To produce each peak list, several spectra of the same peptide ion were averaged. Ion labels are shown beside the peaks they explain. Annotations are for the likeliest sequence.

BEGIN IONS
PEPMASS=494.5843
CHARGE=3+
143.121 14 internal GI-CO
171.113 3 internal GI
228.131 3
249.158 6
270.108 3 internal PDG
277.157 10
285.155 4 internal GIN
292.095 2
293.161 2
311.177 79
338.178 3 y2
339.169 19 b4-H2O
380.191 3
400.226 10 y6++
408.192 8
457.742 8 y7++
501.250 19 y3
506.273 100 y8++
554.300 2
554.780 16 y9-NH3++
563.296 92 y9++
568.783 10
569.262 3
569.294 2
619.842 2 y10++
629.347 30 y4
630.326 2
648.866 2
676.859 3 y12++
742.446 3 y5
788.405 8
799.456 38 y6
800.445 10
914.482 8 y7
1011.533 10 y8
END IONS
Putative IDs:
- EGGINPDGIKYYR, probability 0.99
PTMs: none
Calculated monoisotopic mass: 1480.7310 Da
Bond coverage: 10 of 12
Protein match: 4-hydroxy-7-methoxy-3-oxo-3,4-dihydro-2H-1,4-benzoxazin-2-yl glucoside beta-D-glucosidase 1, chloroplastic (GLU1, P49235)
Protein's organism: Zea mays

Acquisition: Organism of origin: Zea mays. Precursor fragmentation: CID.